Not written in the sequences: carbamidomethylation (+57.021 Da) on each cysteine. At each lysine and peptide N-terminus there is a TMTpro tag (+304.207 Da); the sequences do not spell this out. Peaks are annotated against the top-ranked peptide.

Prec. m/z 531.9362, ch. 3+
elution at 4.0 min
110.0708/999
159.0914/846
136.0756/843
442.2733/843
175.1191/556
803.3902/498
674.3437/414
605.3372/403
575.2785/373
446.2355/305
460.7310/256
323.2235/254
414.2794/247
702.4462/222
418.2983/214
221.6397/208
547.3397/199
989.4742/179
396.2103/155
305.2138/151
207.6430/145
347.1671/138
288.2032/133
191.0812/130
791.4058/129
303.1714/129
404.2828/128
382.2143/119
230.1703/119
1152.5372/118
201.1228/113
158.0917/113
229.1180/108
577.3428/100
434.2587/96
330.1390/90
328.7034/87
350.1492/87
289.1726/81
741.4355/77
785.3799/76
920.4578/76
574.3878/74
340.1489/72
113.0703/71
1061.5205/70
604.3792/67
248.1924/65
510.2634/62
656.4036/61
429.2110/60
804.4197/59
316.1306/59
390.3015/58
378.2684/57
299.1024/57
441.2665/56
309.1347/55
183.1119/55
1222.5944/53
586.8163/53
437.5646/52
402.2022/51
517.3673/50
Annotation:
* 110.07 = imm H
* 136.08 = imm Y
* 158.09 = y1-NH3
* 159.09 = imm W
* 175.12 = y1
* 201.12 = internal EV-CO
* 221.64 = b1++
* 229.12 = internal EV
* 303.17 = b2++
* 305.21 = tag ion
* 316.13 = internal WE
* 330.14 = y3-NH3
* 347.17 = y3
* 350.15 = internal YW
* 396.21 = b3++
* 402.20 = y7++
* 414.28 = a1
* 429.21 = y4-NH3
* 442.27 = b1
* 446.24 = y4
* 460.73 = b4++
* 510.26 = b5++
* 575.28 = y5
* 577.34 = a2
* 605.34 = b2
* 674.34 = y6
* 785.38 = y7-H2O
* 791.41 = b3
* 803.39 = y7
* 920.46 = b4
* 989.47 = y8
* 1152.54 = y9
Rank 1: HYWEVEVGDR (high)
PTMs: only the fixed ones
Elemental formula: C66[13C]7H105N17[15N]2O21
Theoretical neutral mass: 1592.7908 Da
Bonds covered: 8 of 9
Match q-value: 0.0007
Neutral mass: 1592.787 Da
Stretches of unproven order: G8-D9

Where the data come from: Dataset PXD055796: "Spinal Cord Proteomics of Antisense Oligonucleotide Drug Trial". Sample source (organism): Homo sapiens. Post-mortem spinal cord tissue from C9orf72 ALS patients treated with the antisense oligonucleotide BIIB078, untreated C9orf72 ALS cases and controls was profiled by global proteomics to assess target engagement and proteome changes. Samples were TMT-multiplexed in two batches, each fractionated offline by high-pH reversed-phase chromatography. Conditions of this sample: run type: fraction series; material: spinal cord tissue; extract: high-pH reversed-phase peptide fraction; fraction: 54. Cleavage enzyme: trypsin. Fragment spectra were generated by HCD and measured on Orbitrap Astral.